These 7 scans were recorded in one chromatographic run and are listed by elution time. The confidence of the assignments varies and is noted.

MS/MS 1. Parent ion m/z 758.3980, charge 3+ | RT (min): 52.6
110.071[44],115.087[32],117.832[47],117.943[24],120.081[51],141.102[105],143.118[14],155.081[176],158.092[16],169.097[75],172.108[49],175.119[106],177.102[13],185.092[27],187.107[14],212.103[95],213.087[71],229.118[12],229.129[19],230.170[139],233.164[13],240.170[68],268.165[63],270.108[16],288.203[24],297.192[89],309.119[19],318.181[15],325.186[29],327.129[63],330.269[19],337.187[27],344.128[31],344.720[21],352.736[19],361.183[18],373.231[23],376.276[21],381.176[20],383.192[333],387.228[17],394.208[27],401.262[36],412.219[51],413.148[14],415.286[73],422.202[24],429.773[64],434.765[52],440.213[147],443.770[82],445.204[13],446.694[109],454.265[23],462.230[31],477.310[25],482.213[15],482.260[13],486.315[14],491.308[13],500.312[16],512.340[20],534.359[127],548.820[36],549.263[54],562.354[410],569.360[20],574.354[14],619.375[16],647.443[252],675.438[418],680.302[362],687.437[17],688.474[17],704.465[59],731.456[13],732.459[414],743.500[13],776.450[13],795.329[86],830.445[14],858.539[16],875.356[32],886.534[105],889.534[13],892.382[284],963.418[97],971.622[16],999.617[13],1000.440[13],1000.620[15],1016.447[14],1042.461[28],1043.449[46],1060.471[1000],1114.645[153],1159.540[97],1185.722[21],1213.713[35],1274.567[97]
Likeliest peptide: K[TMT6plex]GFIGPGIDVPAPDMSTGER, probability 0.99
Precursor error: -0.1 ppm
From protein: Glutamate dehydrogenase 1, mitochondrial (Glud1, P26443)
Measured neutral mass: 2272.172 Da
Peak labels: y10 at 1060.471, b4 at 675.438, b5 at 732.459, b3 at 562.354, y6 at 680.302, internal PGID at 383.192, y8 at 892.382, a4 at 647.443, internal GP at 155.081, b9 at 1114.645, tag ion at 230.170, a3 at 534.359, y8^2 at 446.694, y1 at 175.119, b7 at 886.534, internal PA-CO at 141.102, y12 at 1274.567, y9 at 963.418, y11 at 1159.540, internal GPG at 212.103, y7 at 795.329, b7^2 at 443.770, internal PA at 169.097, b2 at 415.286, internal PD at 213.087, internal IGP at 268.165, a5 at 704.465, y5 at 549.263, b7-H2O^2 at 434.765, immonium F at 120.081, y10-NH3 at 1043.449, b9-H2O^2 at 548.820, b10 at 1213.713, y8-NH3 at 875.356, internal PDM at 344.128, y4 at 462.230, internal IGPG at 325.186, y10-H2O at 1042.461, internal PD-CO at 185.092, a10 at 1185.722, internal PAPD at 381.176, a1 at 330.269, y3 at 361.183, a7 at 858.539, a8 at 971.622, b8^2 at 500.312, y1-NH3 at 158.092, internal GFI at 318.181, y9^2 at 482.213, b8 isotope at 1000.620, y4-NH3 at 445.204, internal PGIDV at 482.260, b8 at 999.617, b8-H2O^2 at 491.308, internal ID at 229.118

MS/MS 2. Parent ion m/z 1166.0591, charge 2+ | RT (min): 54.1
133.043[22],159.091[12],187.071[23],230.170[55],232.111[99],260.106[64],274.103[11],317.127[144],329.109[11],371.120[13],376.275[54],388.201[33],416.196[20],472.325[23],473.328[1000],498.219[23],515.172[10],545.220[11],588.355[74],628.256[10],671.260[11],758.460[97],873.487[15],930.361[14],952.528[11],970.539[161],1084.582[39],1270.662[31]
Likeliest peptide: C[Carbamidomethyl]VGVGESDGSIWNPDGIDPK[TMT6plex], probability 0.99
Precursor error: -0.7 ppm
From protein: Glutamate dehydrogenase 1, mitochondrial (Glud1, P26443)
Measured neutral mass: 2330.104 Da
Peak labels: y2 at 473.328, y7 at 970.539, b3 at 317.127, a2 at 232.111, y5 at 758.460, y3 at 588.355, b2 at 260.106, tag ion at 230.170, y1 at 376.275, y8 at 1084.582, a4 at 388.201, y9 at 1270.662, internal GE at 187.071, internal PDGID at 498.219, a1 at 133.043, b4 at 416.196, y6 at 873.487, b10-H2O at 930.361, immonium W at 159.091, internal GES at 274.103, y7-H2O at 952.528

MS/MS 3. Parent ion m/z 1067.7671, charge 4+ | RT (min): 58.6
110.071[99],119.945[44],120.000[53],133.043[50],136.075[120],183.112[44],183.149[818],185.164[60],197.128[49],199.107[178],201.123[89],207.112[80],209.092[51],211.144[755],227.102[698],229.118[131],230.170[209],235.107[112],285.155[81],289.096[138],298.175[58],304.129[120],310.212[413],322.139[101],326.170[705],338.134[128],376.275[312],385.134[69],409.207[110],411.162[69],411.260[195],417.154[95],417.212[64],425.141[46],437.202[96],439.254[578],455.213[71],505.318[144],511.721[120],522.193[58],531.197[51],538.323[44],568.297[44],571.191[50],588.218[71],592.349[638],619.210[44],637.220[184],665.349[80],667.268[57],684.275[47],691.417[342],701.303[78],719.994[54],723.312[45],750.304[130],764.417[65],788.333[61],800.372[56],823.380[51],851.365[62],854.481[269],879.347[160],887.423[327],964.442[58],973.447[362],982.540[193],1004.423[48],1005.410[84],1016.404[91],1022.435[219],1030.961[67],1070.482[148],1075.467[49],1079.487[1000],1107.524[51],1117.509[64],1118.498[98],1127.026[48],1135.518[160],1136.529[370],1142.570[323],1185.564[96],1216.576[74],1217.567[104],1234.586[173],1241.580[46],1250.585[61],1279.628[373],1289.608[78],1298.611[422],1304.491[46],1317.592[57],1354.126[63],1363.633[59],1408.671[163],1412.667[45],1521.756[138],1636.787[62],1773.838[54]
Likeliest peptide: YASIC[Carbamidomethyl]QQNGLVPIVEPEVLPDGDHDLEHC[Carbamidomethyl]QYVSEK[TMT6plex], probability 0.99
Precursor error: -0.3 ppm
From protein: Fructose-bisphosphate aldolase B (Aldob, Q91Y97)
Measured neutral mass: 4267.039 Da
Peak labels: y16^2 at 1079.487, internal PI-CO at 183.149, internal PI at 211.144, internal VEP at 326.170, internal EP at 227.102, y3 at 592.349, internal PIVE at 439.254, y20^2 at 1298.611, internal LVP at 310.212, y8 at 1279.628, y14^2 at 973.447, y4 at 691.417, y12^2 at 887.423, y7 at 1142.570, y1 at 376.275, y5 at 854.481, b9 at 1022.435, tag ion at 230.170, y6 at 982.540, internal PDGDHD at 637.220, internal EP-CO at 199.107, b11 at 1234.586, y9 at 1408.671, b10 at 1135.518, y16-H2O^2 at 1070.482, y2 at 505.318, internal C[Carbamidomethyl]Q at 289.096, y10 at 1521.756, internal VE at 229.118, immonium Y at 136.075, b3-H2O at 304.129, b2 at 235.107, b11-NH3 at 1217.567, b3 at 322.139, immonium H at 110.071, b10-NH3 at 1118.498, y18^2 at 1185.564, internal C[Carbamidomethyl]QQ at 417.154, internal SI at 201.123, b9-NH3 at 1005.410, internal NGL at 285.155, a2 at 207.112, internal PIVEPE at 665.349, y20-H2O^2 at 1289.608, b11-H2O at 1216.576, internal VEPE at 455.213, internal PDGD at 385.134, y15^2 at 1030.961, b10-H2O at 1117.509, b4-H2O at 417.212, y21-H2O^2 at 1354.126, b7 at 851.365, y11 at 1636.787, internal PDGDH at 522.193, y14-H2O^2 at 964.442, y16^3 at 719.994, y12 at 1773.838, internal EP-H2O at 209.092, internal C[Carbamidomethyl]QQN at 531.197, a10 at 1107.524, a7 at 823.380, immonium C(cam) at 133.043, internal VP at 197.128, b9-H2O at 1004.423, y17-H2O^2 at 1127.026, internal DGDH at 425.141, y19-NH3^2 at 1241.580, b6 at 723.312, y22^2 at 1412.667, internal SI-H2O at 183.112

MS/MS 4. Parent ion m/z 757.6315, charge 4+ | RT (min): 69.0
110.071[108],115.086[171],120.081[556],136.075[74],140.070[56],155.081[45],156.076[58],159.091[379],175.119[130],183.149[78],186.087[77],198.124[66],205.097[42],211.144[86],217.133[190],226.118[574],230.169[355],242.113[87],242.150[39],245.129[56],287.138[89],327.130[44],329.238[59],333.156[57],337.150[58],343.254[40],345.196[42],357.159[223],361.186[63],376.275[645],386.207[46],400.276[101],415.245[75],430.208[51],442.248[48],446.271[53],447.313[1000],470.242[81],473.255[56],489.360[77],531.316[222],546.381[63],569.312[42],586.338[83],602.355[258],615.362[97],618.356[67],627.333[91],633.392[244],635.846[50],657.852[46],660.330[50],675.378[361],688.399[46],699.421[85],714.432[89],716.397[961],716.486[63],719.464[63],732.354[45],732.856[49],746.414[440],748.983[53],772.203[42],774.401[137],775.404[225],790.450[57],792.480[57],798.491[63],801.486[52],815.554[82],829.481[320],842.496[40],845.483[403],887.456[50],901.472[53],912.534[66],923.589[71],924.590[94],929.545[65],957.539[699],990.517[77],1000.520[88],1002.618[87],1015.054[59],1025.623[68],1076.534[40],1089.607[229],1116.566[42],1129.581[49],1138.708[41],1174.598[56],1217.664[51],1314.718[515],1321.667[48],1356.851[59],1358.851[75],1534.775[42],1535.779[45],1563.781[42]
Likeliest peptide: SGPFGQIFRPDNFVFGQSGAGNNWAK[TMT6plex], probability 0.60
Measured neutral mass: 3026.497 Da
Peak labels: y2 at 447.313, y1 at 376.275, immonium F at 120.081, immonium W at 159.091, tag ion at 230.169, y3 at 633.392, y13-NH3^2 at 774.401, b3 at 242.113, b9 at 990.517, internal GAG at 186.087, internal NFV at 361.186, internal FGQ at 333.156, y6-NH3 at 901.472, internal PFGQ at 430.208, b13^2 isotope at 732.856, b13^2 at 732.354, internal PDN at 327.130, y9-NH3 at 1116.566

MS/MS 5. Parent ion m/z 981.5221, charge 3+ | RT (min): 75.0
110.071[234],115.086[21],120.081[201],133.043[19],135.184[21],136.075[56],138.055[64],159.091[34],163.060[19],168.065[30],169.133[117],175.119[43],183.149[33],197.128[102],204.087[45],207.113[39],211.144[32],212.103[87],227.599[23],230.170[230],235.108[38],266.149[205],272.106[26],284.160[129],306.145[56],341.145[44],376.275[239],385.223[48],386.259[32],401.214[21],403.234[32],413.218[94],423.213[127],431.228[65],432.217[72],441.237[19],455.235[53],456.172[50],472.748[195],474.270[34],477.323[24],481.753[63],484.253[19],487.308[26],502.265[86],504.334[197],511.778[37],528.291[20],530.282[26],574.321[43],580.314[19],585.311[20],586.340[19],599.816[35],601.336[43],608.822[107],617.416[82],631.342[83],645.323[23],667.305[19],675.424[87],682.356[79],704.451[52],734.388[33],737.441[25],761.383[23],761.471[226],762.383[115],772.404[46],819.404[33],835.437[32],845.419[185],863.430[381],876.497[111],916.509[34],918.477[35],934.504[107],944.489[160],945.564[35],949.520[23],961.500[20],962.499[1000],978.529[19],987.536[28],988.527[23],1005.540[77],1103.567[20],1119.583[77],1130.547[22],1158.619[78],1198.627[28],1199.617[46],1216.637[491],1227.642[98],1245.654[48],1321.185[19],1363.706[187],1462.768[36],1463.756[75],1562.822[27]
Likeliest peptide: [TMT6plex]-GVGMGMTVPVSFALFPNEDGSLQK[TMT6plex] picked at isotope +3, probability 0.99
From protein: Heme-binding protein 1 (Hebp1, Q9R257)
Measured neutral mass: 2941.544 Da (M+3 peak)
Peak labels: b8 at 962.499, y9 at 1216.637, b7 at 863.430, y1 at 376.275, tag ion at 230.170, y5 at 761.471, internal PVS-H2O at 266.149, immonium F at 120.081, y2 at 504.334, y10 at 1363.706, b7-H2O at 845.419, b8-H2O at 944.489, internal PVS at 284.160, internal VP-CO at 169.133, b6 at 762.383, y6 at 876.497, y9^2 at 608.822, a8 at 934.504, internal VP at 197.128, b11-H2O at 1227.642, internal PN at 212.103, internal PVSFA at 502.265, b5 at 631.342, y3 at 617.416, y10^2 at 682.356, b10 at 1158.619, y7 at 1005.540, y8 at 1119.583, b13 at 1463.756, internal PVSF at 431.228, internal SFA at 306.145, y4 at 704.451, internal PNED at 456.172, b11 at 1245.654, y9-NH3 at 1199.617, internal PNE at 341.145, b4 at 574.321, internal SF-CO at 207.113, internal SF at 235.108, y9-H2O^2 at 599.816, a6 at 734.388, a7 at 835.437, b2 at 386.259, y9-H2O at 1198.627, y7-H2O at 987.536, y2-NH3 at 487.308

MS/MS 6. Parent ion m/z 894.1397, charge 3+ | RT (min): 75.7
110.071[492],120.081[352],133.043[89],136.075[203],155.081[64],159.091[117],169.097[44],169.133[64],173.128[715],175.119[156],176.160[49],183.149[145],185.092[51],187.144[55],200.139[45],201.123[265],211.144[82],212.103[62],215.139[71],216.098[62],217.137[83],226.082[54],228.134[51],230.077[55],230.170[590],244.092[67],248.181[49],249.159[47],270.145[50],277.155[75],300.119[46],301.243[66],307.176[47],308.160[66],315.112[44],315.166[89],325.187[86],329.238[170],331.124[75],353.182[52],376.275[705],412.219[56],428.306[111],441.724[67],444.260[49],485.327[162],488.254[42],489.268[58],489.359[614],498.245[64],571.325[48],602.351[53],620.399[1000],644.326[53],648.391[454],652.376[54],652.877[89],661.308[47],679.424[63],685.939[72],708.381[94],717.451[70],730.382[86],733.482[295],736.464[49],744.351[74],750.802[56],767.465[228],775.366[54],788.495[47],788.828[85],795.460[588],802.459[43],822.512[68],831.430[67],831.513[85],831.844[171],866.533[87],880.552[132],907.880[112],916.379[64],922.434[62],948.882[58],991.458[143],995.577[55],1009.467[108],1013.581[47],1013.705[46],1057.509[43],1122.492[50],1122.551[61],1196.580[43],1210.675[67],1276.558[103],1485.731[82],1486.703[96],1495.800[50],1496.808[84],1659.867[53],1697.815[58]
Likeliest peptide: SINPLGGFVHYGEVTNDFIMLK[TMT6plex], probability 0.99
Precursor error: +1.5 ppm
Measured neutral mass: 2679.397 Da
Peak labels: y3 at 620.399, a2 at 173.128, y1 at 376.275, y2 at 489.359, tag ion at 230.170, immonium H at 110.071, immonium F at 120.081, y4 at 733.482, b2 at 201.123, immonium Y at 136.075, y5 at 880.552, b3 at 315.166, internal INP at 325.187, y11 isotope at 1496.808, internal TND at 331.124, y8 at 1210.675, b4 at 412.219, y6 at 995.577, internal LGG at 228.134, y11 at 1495.800, internal PLGGFV at 571.325

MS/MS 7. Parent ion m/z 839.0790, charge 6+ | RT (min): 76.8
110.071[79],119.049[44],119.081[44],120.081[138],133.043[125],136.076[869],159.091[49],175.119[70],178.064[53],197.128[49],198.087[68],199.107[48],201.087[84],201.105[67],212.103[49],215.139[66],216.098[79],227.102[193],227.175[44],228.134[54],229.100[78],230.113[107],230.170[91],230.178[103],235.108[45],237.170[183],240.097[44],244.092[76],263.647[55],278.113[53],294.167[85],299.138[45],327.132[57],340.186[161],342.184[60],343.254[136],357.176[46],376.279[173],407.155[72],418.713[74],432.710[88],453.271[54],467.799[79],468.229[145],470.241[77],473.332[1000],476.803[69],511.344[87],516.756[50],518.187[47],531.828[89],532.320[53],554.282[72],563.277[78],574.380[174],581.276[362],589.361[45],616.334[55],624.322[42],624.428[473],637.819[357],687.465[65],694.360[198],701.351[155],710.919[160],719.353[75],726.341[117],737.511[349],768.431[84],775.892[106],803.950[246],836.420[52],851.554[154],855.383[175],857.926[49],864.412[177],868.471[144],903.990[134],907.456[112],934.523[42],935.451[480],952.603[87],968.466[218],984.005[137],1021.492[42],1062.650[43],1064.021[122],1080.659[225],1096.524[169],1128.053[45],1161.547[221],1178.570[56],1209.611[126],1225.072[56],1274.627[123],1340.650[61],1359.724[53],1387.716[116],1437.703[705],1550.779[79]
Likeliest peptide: RHPYFYAPELLYYAEQYNEILTQC[Carbamidomethyl]C[Carbamidomethyl]AEADK[TMT6plex]ESC[Carbamidomethyl]LTPK[TMT6plex], probability 0.99
Precursor error: +2.5 ppm
From protein: Albumin (Alb, P07724)
Measured neutral mass: 5028.430 Da
Peak labels: y2 at 473.332, immonium Y at 136.076, b7 at 935.451, b9^2 at 581.276, b10^2 at 637.819, y10^2 at 803.950, b9 at 1161.547, b23^3 at 968.466, b11^2 at 694.360, internal PE at 227.102, y2^2 at 237.170, b6 at 864.412, y3 at 574.380, y1 at 376.279, internal PEL at 340.186, y8^2 at 710.919, b5 at 701.351, b7^2 at 468.229, y11^2 at 868.471, immonium F at 120.081, y13^2 at 984.005, y12^2 at 903.990, immonium C(cam) at 133.043, b10 at 1274.627, y14^2 at 1064.021, b11 at 1387.716, a7 at 907.456, internal TQ at 230.113, b12^2 at 775.892, tag ion at 230.170, b6^2 at 432.710, b2 at 294.167, y9^2 at 768.431, internal AE at 201.087, immonium H at 110.071, internal NE-CO at 216.098, b12 at 1550.779, internal NE at 244.092, internal YNE at 407.155, b4 at 554.282, internal LT at 215.139, y4 at 687.465, internal YY at 327.132, y16^2 at 1178.570, internal PELLY at 616.334, internal PELL at 453.271, internal YN at 278.113, a11 at 1359.724, a6 at 836.420, b8^2 at 516.756, internal TQ-H2O at 212.103, internal LT-H2O at 197.128, internal TP at 199.107, internal NEI at 357.176, internal YY-CO at 299.138, internal YA at 235.108, y15^2 at 1128.053, internal LL at 227.175, b16^2 at 1021.492, y6 at 934.523

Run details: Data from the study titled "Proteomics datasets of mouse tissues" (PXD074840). The sample analysed here came from Mus musculus. Recorded for this sample: strain: C57BL/6N; sex: male and female mixed in TMT set. The proteins had been digested by trypsin. Instrument used: Orbitrap Exploris 240. Fragmentation used: HCD.